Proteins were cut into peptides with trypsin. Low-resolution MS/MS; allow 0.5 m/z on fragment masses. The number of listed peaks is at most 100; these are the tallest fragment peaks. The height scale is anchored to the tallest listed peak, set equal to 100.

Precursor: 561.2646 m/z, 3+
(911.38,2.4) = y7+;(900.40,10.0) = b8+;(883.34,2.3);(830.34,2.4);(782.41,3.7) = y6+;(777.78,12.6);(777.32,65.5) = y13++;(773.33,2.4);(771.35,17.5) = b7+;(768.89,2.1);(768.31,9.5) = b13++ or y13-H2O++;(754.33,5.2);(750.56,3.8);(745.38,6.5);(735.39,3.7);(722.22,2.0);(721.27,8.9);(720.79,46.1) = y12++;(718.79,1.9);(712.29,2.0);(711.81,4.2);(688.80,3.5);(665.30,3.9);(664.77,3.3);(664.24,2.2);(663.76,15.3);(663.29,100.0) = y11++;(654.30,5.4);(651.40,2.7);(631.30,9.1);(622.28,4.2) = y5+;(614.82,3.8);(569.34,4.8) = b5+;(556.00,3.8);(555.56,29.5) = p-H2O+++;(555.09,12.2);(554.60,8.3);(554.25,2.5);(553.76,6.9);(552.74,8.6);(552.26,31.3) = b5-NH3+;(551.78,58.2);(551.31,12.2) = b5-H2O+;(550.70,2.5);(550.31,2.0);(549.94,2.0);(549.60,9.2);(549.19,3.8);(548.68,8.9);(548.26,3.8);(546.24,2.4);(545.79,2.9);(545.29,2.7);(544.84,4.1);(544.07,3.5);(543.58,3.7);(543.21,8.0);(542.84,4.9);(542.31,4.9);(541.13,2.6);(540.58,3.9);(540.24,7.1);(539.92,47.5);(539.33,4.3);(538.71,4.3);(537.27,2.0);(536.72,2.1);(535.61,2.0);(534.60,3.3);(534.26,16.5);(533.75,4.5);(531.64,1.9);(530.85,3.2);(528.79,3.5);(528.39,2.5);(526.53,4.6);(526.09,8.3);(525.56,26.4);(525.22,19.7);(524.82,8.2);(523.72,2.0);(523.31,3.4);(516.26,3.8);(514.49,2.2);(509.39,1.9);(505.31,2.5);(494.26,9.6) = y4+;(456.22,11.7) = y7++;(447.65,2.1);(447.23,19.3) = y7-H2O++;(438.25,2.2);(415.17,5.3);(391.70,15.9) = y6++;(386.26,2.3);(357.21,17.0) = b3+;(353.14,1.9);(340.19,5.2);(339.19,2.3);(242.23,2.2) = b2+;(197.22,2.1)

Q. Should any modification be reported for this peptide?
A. Yes, record carbamidomethylation on C9 and oxidation on M12.

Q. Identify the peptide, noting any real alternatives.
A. KLDPDSDEC(+57.02)KTM(+15.99)VK
Certainty: very high, 99%